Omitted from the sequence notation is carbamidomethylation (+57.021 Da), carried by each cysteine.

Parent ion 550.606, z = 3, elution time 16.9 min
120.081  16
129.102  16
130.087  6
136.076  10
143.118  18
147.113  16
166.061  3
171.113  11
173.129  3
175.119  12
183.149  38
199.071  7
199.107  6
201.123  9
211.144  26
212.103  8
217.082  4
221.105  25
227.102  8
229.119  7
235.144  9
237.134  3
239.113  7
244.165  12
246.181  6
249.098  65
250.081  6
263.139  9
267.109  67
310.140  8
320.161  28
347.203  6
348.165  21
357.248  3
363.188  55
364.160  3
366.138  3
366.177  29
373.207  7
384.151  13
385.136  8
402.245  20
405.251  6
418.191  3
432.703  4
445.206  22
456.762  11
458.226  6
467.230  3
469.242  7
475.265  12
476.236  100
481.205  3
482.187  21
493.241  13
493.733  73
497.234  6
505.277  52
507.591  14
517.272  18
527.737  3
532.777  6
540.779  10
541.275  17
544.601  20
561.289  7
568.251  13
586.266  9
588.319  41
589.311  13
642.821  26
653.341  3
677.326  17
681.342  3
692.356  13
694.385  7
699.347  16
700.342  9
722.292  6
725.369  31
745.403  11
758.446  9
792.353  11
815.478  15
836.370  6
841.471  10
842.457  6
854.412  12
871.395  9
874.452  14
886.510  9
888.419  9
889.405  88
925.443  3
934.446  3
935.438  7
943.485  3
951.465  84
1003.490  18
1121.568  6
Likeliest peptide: EHVYGIPEHADNLR (prob. 0.99)
Theoretical neutral mass: 1648.7958 Da; Explained intensity: 52%; Bonds covered: 11 of 13; Protein match: Neutral alpha-glucosidase AB (GANAB, Q14697); Protein positions: 254-267; Order not shown by the fragments: H9-A10, N12-L13
Peak identities: 175.119 is y1, 402.245 is y3, 517.272 is y4, 725.369 is y6, 363.188 is y6++, 854.412 is y7, 951.465 is y8, 476.236 is y8++, 532.777 is y9++, 1121.568 is y10, 561.289 is y10++, 642.821 is y11++, 692.356 is y12++, 507.591 is y13+++, 267.109 is b2, 366.177 is b3, 586.266 is b5, 699.347 is b6, 925.443 is b8, 934.446 is y8-NH3, 467.230 is y8-H2O++, 249.098 is b2-H2O, 348.165 is b3-H2O, 568.251 is b5-H2O, 681.342 is b6-H2O, 239.113 is a2, 544.601 is parent-H2O+++, 143.118 is int(GI-CO), 171.113 is int(GI), 183.149 is int(IP-CO), 199.107 is int(PE-CO), 211.144 is int(IP), 227.102 is int(PE), 235.144 is int(VY-CO), 237.134 is int(HV), 263.139 is int(VY), 320.161 is int(VYG), 364.160 is int(PEH), 136.076 is imm Y

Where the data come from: Source species: Homo sapiens. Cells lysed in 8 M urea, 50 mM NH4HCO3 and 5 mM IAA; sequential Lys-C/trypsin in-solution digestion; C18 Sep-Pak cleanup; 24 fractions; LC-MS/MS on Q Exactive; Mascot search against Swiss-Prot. Sample details: run type: fraction series; strain: Hep3B; material: cells; health: hepatocellular carcinoma; method: Q Exactive, data-dependent LC-MS/MS; fraction: fraction 22. Precursors were fragmented using HCD.